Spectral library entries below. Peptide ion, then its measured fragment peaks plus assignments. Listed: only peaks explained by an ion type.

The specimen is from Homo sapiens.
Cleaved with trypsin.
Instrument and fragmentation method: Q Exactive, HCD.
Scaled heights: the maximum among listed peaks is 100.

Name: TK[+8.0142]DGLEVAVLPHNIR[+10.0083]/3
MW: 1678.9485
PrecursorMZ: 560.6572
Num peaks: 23
102.055 11 Imm-E
110.071 26 Imm-H
185.127 20 y1
238.165 9 b2
275.158 13 y4++
286.139 11 int DGL
298.211 6 y2
300.154 6 int GLE
323.685 24 y5++
349.161 7 int PHN
399.222 6 int GLEV
412.256 11 y3
415.179 9 int DGLE
549.317 13 y4
646.364 100 y5
652.337 9 b6
751.394 8 b7
759.449 22 y6
822.436 13 b8
858.515 15 y7
921.503 6 b9
929.556 19 y8
1028.617 8 y9
Est. probability: 99%

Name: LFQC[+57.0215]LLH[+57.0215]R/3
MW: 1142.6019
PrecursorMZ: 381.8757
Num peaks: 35
101.071 5 Imm-Q
112.087 3 Imm-R-NH3
120.081 100 Imm-F
133.043 3 Imm-C(cam)
158.092 2 y1-NH3
175.119 21 y1
185.103 4 y2++
233.165 14 a2
241.645 3 y3++
246.127 6 int C[+57.0215]L-CO
261.160 2 b2
274.122 2 int C[+57.0215]L
276.134 8 int FQ
280.177 2 int LH[+57.0215]-CO
289.096 2 int QC[+57.0215]
298.186 2 y4++
308.171 6 int LH[+57.0215]
351.189 3 y2-H2O
352.172 5 y2-NH3
369.199 20 y2
369.689 2 y5-NH3++
378.202 4 y5++
421.254 2 int LLH[+57.0215]
433.721 15 y6-NH3++
436.165 2 int FQC[+57.0215]
465.257 3 y3-NH3
482.283 20 y3
515.768 2 y7++
578.341 2 y4-NH3
581.286 2 int C[+57.0215]LLH[+57.0215]
595.367 14 y4
738.371 3 y5-NH3
755.397 18 y5
866.427 3 y6-NH3
883.458 2 y6
Est. probability: 90%

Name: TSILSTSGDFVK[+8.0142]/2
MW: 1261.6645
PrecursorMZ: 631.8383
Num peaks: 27
120.081 47 Imm-F
137.116 21 y1-H2O
155.127 29 y1
161.092 35 a2
171.076 24 b2-H2O
173.128 27 int SI-CO
189.087 64 b2
199.180 35 int IL-CO
201.123 23 int SI
227.174 12 int IL
254.195 14 y2
260.087 10 int SGD
284.160 100 b3-H2O
302.170 30 b3
314.206 6 int SIL
320.124 6 int GDF
361.136 6 int TSGD
401.263 24 y3
407.156 8 int SGDF
516.289 6 y4
573.314 11 y5
660.346 24 y6
761.389 32 y7
830.404 7 y8-H2O
848.422 92 y8
961.507 57 y9
1074.585 12 y10
Est. probability: 99%